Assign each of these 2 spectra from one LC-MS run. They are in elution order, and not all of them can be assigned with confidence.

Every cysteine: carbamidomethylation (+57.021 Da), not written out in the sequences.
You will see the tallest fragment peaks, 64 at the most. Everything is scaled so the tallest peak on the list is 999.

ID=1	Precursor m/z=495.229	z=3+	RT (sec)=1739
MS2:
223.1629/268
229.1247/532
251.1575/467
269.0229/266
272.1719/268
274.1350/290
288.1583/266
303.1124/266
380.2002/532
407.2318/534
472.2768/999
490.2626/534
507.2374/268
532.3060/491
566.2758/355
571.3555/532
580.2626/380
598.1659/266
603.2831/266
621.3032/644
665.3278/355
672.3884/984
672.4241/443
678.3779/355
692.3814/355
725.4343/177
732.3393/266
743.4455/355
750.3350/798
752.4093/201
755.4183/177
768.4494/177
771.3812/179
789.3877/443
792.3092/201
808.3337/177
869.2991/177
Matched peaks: -
Proposed peptide: unassigned

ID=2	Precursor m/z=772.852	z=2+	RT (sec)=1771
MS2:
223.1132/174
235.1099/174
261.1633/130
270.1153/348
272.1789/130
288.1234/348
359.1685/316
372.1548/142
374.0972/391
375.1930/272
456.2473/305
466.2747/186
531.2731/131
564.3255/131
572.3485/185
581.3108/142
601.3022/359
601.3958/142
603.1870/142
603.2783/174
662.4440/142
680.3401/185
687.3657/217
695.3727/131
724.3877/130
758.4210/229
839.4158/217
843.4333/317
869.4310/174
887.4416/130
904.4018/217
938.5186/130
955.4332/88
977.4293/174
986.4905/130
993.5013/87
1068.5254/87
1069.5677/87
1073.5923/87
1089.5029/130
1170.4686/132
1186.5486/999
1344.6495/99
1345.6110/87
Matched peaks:
y_10 1186.5486
b_3 288.1234
y_3 375.1930
b_6 603.2783
y_9 1089.5029
Proposed peptide: GTEAPFSGM(ox)YLNNK
Chance of being right: 0.90
Calculated monoisotopic mass: 1543.6977 Da; Backbone bonds with an ion: 5 of 13; From protein: Methionine-R-sulfoxide reductase B2, mitochondrial (Msrb2, Q78J03)

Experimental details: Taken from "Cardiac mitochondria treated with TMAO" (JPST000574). Organism(s): Mus musculus. Cardiac mitochondrial fractions; SDS-PAGE lanes cut into 7 sections, in-gel trypsin digestion; nano-LC (ChromeXP C18 chip, trap and elute, 40 min gradient) coupled to TripleTOF 5600+ via nano-ESI, duplicate injections. The digestion used trypsin. These spectra were measured on TripleTOF 5600.